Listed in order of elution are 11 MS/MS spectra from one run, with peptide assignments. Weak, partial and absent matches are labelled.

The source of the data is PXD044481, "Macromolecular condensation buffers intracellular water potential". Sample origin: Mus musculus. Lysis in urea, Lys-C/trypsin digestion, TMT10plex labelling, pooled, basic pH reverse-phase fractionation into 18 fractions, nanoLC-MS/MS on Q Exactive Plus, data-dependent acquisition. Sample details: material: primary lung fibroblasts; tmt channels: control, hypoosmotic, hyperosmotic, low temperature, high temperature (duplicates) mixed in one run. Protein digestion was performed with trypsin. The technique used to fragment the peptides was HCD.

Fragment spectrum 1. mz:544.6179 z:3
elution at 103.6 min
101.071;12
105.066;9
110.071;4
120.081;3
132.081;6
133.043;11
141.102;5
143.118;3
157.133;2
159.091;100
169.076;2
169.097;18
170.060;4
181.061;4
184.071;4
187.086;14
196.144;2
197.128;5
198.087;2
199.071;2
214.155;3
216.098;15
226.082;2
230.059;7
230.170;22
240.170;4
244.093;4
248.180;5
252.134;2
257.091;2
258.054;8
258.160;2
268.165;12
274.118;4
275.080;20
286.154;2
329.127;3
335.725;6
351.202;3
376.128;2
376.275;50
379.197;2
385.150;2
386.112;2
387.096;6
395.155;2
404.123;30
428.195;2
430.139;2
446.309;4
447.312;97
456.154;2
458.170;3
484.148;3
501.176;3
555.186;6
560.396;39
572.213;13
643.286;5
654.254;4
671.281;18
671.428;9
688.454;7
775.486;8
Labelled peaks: y1 +K(+229.16) 376.275 | y2 +A 447.312 | y3 +L 560.396 | y4 +Q 688.454 | y5 +S 775.486 | b2 +C(+57.02)N 275.080 | b3 +E 404.123 | b4 +P 501.176 | b5 +A 572.213 | b6 +V 671.281 | y4-NH3 671.428 | b2-NH3 258.054 | b3-H2O 386.112 | b3-NH3 387.096 | b4-NH3 484.148 | b5-NH3 555.186 | b6-NH3 654.254 | a1 133.043 | a3 376.128 | a6 643.286 | internal PA-CO 141.102 | internal PA 169.097 | internal SQ-H2O 198.087 | internal SQ 216.098 | internal NE-H2O 226.082 | internal NE 244.093 | internal VW-CO 258.160 | internal PAV 268.165 | internal WS 274.118 | internal VW 286.154 | Imm-Q 101.071 | Imm-W 159.091 | tag ion 230.170
Possible peptides:
- C(+57.02)NEPAVWSQLAK(+229.16) (99%)
Error: -1.3 ppm | Backbone bonds with an ion: 10 of 11 | Stretches of unproven order: C1-N2

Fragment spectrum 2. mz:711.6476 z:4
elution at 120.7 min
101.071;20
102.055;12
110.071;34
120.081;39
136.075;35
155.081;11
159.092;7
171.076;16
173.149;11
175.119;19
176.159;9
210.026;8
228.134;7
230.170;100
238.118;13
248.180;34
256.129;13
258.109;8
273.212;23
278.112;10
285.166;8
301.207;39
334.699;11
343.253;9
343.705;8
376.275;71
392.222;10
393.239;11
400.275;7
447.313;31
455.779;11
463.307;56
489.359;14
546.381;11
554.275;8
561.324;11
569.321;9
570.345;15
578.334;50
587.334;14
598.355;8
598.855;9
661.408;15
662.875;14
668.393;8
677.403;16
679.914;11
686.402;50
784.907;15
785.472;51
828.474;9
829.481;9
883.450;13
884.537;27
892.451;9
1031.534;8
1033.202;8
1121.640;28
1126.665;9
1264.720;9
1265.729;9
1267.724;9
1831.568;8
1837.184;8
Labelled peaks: y1 +K(+229.16) 376.275 | y2 +S 463.307 | y3 +N(+0.98) 578.334 | y4 +V 677.403 | b1 +(+229.16)-A 301.207 | b4 +QAS 587.334 | b5 +V 686.402 | b6 +V 785.472 | b7 +V 884.537 | b9 +LE 1126.665 | b4-H2O 569.321 | b5-H2O 668.393 | a1 273.212 | internal PGT-H2O 238.118 | internal PGT 256.129 | Imm-Q 101.071 | Imm-E 102.055 | tag ion 230.170
Possible peptides:
- (+229.16)-AQASVVVLEPGTIQTSVQEVN(+0.98)SK(+229.16) (90%)
Error: -2.8 ppm | Backbone bonds with an ion: 10 of 22 | Taxon: Mus musculus | Stretches of unproven order: Q2-S4, L8-E9, P10-E19

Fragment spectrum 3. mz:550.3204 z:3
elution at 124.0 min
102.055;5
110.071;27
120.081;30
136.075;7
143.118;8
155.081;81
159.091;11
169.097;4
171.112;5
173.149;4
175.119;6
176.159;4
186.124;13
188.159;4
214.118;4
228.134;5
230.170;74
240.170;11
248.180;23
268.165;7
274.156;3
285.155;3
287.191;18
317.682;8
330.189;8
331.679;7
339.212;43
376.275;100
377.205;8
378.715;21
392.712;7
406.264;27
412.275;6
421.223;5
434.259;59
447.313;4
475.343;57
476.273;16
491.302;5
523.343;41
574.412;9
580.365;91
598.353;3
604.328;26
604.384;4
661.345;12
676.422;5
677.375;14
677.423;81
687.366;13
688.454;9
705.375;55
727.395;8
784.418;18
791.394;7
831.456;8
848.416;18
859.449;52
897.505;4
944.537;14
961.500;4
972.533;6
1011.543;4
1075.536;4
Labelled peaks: y1 +K(+229.16) 376.275 | y2 +F 523.343 | y3 +G 580.365 | y4 +P 677.423 | y4^2 339.212 | b1 +(+229.16)-G 287.191 | b2 +F 434.259 | b4 +P(+15.99)G 604.328 | b5 +T 705.375 | b7 +PG 859.449 | b8 +L 972.533 | b5-H2O 687.366 | b6-H2O 784.418 | a2 406.264 | a7 831.456 | a8 944.537 | internal GL-CO 143.118 | internal PG 155.081 | internal GL 171.112 | internal PGL 268.165 | Imm-F 120.081 | tag ion 230.170
Possible peptides:
- (+229.16)-GFP(+15.99)GTPGLPGFK(+229.16) (75%)

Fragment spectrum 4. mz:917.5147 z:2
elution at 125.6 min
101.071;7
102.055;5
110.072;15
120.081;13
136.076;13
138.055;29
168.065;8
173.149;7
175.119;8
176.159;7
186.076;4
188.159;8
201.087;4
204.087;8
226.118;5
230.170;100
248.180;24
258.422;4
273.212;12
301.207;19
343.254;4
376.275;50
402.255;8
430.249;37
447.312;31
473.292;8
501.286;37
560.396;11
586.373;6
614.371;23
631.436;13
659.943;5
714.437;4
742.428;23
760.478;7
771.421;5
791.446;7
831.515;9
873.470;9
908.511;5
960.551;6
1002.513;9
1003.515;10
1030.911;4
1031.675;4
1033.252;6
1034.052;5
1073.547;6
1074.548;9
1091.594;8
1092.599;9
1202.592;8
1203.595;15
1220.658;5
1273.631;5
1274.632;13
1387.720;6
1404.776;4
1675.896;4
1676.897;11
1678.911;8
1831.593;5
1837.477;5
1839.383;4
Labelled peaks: y1 +K(+229.16) 376.275 | y2 +A 447.312 | y3 +L 560.396 | y4 +A 631.436 | y5 +E 760.478 | y6 +A 831.515 | y7 +E 960.551 | y8 +M 1091.594 | b1 +(+229.16)-A 301.207 | b2 +E 430.249 | b3 +A 501.286 | b4 +L 614.371 | b5 +Q 742.428 | b6 +M 873.470 | b7 +E 1002.513 | b8 +A 1073.547 | b9 +E 1202.592 | b10 +A 1273.631 | a1 273.212 | a2 402.255 | a3 473.292 | a4 586.373 | a5 714.437 | internal EA 201.087 | Imm-Q 101.071 | Imm-E 102.055 | tag ion 230.170 | b7 isotope 1003.515 | b8 isotope 1074.548 | y8 isotope 1092.599 | b9 isotope 1203.595 | b10 isotope 1274.632
Possible peptides:
- (+229.16)-AEALQMEAEALAK(+229.16) isolated at M+1 (99%)
Backbone bonds with an ion: 12 of 12 | Taxon: Mus musculus | Stretches of unproven order: none

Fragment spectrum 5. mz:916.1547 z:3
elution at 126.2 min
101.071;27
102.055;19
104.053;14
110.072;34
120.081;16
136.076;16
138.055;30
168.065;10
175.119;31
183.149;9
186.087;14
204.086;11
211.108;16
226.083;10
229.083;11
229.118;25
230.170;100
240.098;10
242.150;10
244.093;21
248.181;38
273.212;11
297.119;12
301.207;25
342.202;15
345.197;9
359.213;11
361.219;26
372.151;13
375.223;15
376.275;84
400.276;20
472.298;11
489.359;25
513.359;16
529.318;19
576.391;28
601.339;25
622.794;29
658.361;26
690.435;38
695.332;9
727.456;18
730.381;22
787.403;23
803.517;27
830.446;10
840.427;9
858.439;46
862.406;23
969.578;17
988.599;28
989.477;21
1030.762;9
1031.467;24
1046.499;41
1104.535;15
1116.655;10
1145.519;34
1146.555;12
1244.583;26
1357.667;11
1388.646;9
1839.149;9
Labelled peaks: y1 +K(+229.16) 376.275 | y2 +L 489.359 | y3 +S 576.391 | y4 +N 690.435 | y5 +L 803.517 | y7 +GQ 988.599 | y8 +Q 1116.655 | b1 +(+229.16)-E 359.213 | b2 +L 472.298 | b3 +E 601.339 | b4 +E 730.381 | b5 +Q 858.439 | b6 +M 989.477 | b7 +G 1046.499 | b10 +VNE 1388.646 | b5-H2O 840.427 | a5 830.446 | internal NEQ 372.151 | Imm-Q 101.071 | Imm-E 102.055 | Imm-M 104.053 | tag ion 230.170
Possible peptides:
- (+229.16)-ELEEQMGVNEQLQGQLNSLK(+229.16) isolated at M+1 (98%)
Backbone bonds with an ion: 15 of 19 | Taxon: Mus musculus | Stretches of unproven order: V8-E10, Q11-L12, G14-Q15

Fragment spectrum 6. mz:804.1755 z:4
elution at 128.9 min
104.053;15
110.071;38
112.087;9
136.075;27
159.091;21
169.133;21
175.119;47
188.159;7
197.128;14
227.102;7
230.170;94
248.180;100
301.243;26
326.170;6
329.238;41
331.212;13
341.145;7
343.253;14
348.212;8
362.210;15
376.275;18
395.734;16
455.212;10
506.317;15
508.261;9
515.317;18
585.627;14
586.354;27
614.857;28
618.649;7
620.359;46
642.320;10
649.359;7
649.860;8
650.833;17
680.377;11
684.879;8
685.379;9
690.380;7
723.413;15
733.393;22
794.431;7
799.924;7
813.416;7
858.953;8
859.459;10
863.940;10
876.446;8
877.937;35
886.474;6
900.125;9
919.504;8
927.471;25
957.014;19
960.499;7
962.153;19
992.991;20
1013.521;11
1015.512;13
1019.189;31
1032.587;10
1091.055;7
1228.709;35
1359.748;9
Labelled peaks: y1 +R 175.119 | y3^2 +K(+229.16)E 331.212 | y4^2 +E 395.734 | y5 +E 919.504 | y6 +L 1032.587 | y8 +PV 1228.709 | y8^2 614.857 | y9 +M 1359.748 | y9^2 680.377 | y11^2 +EV 794.431 | y12^2 +E 858.953 | y14^2 +PV 957.014 | y15^3 +R 690.380 | y16^3 +E 733.393 | y19^3 +HYE 876.446 | y20^3 +A 900.125 | y21^3 +W 962.153 | b1 +(+229.16)-V 329.238 | b2 +W 515.317 | b3 +A 586.354 | b4 +H 723.413 | b4^2 362.210 | b5 +Y 886.474 | b6 +E 1015.512 | b6^2 508.261 | b8^2 +ER 650.833 | b11^2 +PVE 813.416 | b12^2 +E 877.937 | b12^3 585.627 | b13^2 +V 927.471 | b13^3 618.649 | b14^2 +M 992.991 | b16^2 +PV 1091.055 | b21^3 1013.521 | b8-NH3^2 642.320 | a1 301.243 | internal PV-CO 169.133 | internal PV 197.128 | internal PVE 326.170 | internal PVEE 455.212 | Imm-M 104.053 | Imm-H 110.071 | Imm-R-NH3 112.087 | Imm-Y 136.075 | Imm-W 159.091 | tag ion 230.170 | y12^2 isotope 859.459
Possible peptides:
- (+229.16)-VWAHYEERPVEEVMPVLEEK(+229.16)ER isolated at M+1 (99%)
Backbone bonds with an ion: 18 of 21 | Taxon: Mus musculus | Stretches of unproven order: P9-V10, P15-V16, K20-E21

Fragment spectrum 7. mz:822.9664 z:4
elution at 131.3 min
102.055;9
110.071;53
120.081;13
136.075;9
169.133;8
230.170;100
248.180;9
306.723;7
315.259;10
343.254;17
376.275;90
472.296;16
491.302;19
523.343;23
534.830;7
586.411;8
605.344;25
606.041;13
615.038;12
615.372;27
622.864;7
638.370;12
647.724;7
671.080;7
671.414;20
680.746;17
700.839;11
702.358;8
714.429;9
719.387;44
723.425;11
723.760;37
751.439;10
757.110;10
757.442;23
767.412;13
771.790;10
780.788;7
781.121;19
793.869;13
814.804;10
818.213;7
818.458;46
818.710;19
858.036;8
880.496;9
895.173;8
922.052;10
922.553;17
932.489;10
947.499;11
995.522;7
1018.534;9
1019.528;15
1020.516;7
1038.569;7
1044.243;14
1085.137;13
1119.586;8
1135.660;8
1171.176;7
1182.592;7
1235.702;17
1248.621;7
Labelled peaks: y1 +K(+229.16) 376.275 | y2 +D 491.302 | y3 +N 605.344 | y4 +N 719.387 | y5 +V 818.458 | y6 +E 947.499 | y7 +A 1018.534 | y8 +T 1119.586 | y9 +E 1248.621 | b1 +(+229.16)-I 343.254 | b3^2 +LR 306.723 | b12^2 922.052 | b12^3 615.038 | b15^3 +PVE 723.425 | b16^3 +T 757.110 | b17^3 +A 780.788 | y4-NH3 702.358 | a1 315.259 | precursor-NH3^4 818.213 | Imm-E 102.055 | Imm-F 120.081 | tag ion 230.170 | b12^3 isotope 615.372 | b15^3 isotope 723.760 | b16^3 isotope 757.442 | b17^3 isotope 781.121 | b12^2 isotope 922.553
Possible peptides:
- (+229.16)-ILRPGGC(+57.02)LFLK(+229.16)EPVETAEVNNDK(+229.16) isolated at M+2 (99%)
Backbone bonds with an ion: 12 of 22 | Taxon: Mus musculus | Stretches of unproven order: L2-R3, P4-E12, P13-V14

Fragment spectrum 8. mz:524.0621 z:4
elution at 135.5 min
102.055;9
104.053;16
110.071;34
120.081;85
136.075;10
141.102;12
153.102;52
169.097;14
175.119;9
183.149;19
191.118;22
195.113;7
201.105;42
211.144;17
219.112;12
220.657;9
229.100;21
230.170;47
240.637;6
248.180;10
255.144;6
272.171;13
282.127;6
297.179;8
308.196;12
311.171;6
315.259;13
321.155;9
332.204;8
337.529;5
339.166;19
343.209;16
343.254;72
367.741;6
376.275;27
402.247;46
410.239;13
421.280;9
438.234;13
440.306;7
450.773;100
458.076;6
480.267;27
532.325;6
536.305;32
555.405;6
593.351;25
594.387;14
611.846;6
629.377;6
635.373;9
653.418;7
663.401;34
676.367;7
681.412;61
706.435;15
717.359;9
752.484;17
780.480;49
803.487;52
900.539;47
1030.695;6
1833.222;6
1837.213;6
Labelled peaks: y1 +R 175.119 | y2 +P 272.171 | y3 +A 343.209 | y4 +H 480.267 | y4^2 240.637 | y5 +I 593.351 | y5^2 297.179 | y6 +I 706.435 | y7 +P 803.487 | y7^2 402.247 | y8 +P 900.539 | y8^2 450.773 | b1 +(+229.16)-L 343.254 | b2 +P 440.306 | b5 +PGS 681.412 | b6 +V 780.480 | y2-NH3 255.144 | b5-H2O 663.401 | a1 315.259 | a5 653.418 | a6 752.484 | internal AP-CO 141.102 | internal AP 169.097 | internal PI-CO 183.149 | internal PP 195.113 | internal PM-CO 201.105 | internal PI 211.144 | internal PM 229.100 | internal PPI 308.196 | internal PPGS 339.166 | internal PPII 421.280 | internal PPGSV 438.234 | internal PIIHA 532.325 | internal PPIIHA 629.377 | Imm-M 104.053 | Imm-H 110.071 | tag ion 230.170
Possible peptides:
- (+229.16)-LPPGSVIAPMPPIIHAPR isolated at M+1 (99%)
Backbone bonds with an ion: 12 of 17 | Taxon: Mus musculus | Stretches of unproven order: P3-S5, I7-M10

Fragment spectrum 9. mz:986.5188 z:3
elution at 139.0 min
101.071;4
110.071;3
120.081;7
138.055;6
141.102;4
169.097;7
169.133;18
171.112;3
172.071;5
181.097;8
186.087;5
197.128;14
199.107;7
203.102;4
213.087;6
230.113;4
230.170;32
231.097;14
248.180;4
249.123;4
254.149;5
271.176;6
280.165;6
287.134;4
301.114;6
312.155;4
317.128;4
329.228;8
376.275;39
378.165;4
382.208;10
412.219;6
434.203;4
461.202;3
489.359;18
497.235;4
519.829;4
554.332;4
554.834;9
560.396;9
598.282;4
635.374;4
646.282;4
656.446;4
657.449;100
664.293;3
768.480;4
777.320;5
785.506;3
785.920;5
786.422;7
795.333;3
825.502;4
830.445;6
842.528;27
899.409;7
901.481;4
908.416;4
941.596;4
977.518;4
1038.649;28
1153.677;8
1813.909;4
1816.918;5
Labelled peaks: y1 +K(+229.16) 376.275 | y2 +L 489.359 | y3 +A 560.396 | y4 +P 657.449 | y4^2 329.228 | y5 +Q 785.506 | y6 +G 842.528 | y7 +V 941.596 | y8 +P 1038.649 | y8^2 519.829 | y9 +D 1153.677 | b2 +TE 231.097 | b3 +F 378.165 | b6 +TQG 664.293 | b7 +M 795.333 | b8 +I 908.416 | y5-NH3 768.480 | y6-NH3 825.502 | b2-H2O 213.087 | b4-H2O 461.202 | b6-H2O 646.282 | b7-H2O 777.320 | a2 203.102 | internal PA-CO 141.102 | internal PA 169.097 | internal PV-CO 169.133 | internal PT-CO 171.112 | internal NG 172.071 | internal PT-H2O 181.097 | internal QG 186.087 | internal PV 197.128 | internal PT 199.107 | internal TQ 230.113 | internal FT 249.123 | internal PVG 254.149 | internal TQG 287.134 | internal NGE 301.114 | internal VDP 312.155 | internal QGM 317.128 | internal PVGQ 382.208 | internal PTVN 412.219 | internal FTQG 434.203 | internal PTVNGE 598.282 | Imm-Q 101.071 | Imm-F 120.081 | tag ion 230.170
Possible peptides:
- TEFTQGMILPTVNGESVDPVGQPALK(+229.16) (99%)
Error: -2.5 ppm | Backbone bonds with an ion: 14 of 25 | Taxon: Mus musculus | Stretches of unproven order: T1-E2, T4-G6, L9-V17

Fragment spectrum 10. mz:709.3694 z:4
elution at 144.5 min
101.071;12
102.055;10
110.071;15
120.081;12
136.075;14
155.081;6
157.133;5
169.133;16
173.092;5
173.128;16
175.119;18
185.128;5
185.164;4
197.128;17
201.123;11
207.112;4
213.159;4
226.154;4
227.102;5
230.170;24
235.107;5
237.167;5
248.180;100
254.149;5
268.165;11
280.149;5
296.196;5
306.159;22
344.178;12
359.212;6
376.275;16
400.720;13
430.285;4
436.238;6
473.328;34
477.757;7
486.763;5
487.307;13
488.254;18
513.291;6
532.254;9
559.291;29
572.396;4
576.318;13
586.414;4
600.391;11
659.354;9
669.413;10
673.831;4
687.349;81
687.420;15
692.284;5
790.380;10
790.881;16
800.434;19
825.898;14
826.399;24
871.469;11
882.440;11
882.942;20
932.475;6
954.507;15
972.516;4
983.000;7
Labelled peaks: y1 +R 175.119 | b1 +(+229.16)-E 359.212 | b2 +E 488.254 | b3 +A 559.291 | b4 +Q 687.349 | b5 +L 800.434 | b6 +A 871.469 | b7 +T 972.516 | b7-H2O 954.507 | a4 659.354 | Imm-Q 101.071 | Imm-E 102.055 | Imm-H 110.071 | Imm-Y 136.075 | tag ion 230.170
Possible peptides:
- (+229.16)-EEAQLATVLAYALSSHC(+57.02)PEMRAR isolated at M+2 (90%)
Backbone bonds with an ion: 8 of 22 | Taxon: Mus musculus | Stretches of unproven order: V8-A22

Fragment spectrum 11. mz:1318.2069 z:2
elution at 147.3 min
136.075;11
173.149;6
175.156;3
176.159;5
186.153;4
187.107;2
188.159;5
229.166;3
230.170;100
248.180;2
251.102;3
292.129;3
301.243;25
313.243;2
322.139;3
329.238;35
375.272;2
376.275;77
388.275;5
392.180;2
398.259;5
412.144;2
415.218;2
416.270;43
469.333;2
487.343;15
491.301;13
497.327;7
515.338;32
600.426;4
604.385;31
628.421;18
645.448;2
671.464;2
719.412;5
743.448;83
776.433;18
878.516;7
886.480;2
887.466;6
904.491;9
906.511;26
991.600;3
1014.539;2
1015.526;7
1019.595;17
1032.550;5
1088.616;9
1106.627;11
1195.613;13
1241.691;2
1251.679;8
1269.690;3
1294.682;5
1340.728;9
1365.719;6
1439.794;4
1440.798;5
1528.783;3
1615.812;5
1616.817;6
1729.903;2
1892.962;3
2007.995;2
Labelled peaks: y1 +K(+229.16) 376.275 | y2 +D 491.301 | y3 +L 604.385 | y4 +D 719.412 | y5 +G 776.433 | y6 +Q 904.491 | y7 +Q 1032.550 | y8 +Y 1195.613 | y9 +V 1294.682 | y10 +A 1365.719 | y11 +Y 1528.783 | y12 +S 1615.812 | b1 +(+229.16)-V 329.238 | b2 +S 416.270 | b3 +V 515.338 | b4 +L 628.421 | b5 +D 743.448 | b6 +Y 906.511 | b7 +L 1019.595 | b8 +S 1106.627 | b9 +Y 1269.690 | b10 +A 1340.728 | b11 +V 1439.794 | y6-H2O 886.480 | y6-NH3 887.466 | y7-H2O 1014.539 | y7-NH3 1015.526 | b2-H2O 398.259 | b3-H2O 497.327 | b8-H2O 1088.616 | b9-H2O 1251.679 | a1 301.243 | a2 388.275 | a3 487.343 | a4 600.426 | a6 878.516 | a7 991.600 | a9 1241.691 | internal SV 187.107 | internal SY 251.102 | internal YQ 292.129 | internal SYA 322.139 | internal LDY 392.180 | internal SVLD 415.218 | Imm-Y 136.075 | tag ion 230.170 | b11 isotope 1440.798 | y12 isotope 1616.817
Possible peptides:
- (+229.16)-VSVLDYLSYAVYQQGDLDK(+229.16) isolated at M+1 (99%)
Backbone bonds with an ion: 18 of 18 | Taxon: Mus musculus | Stretches of unproven order: none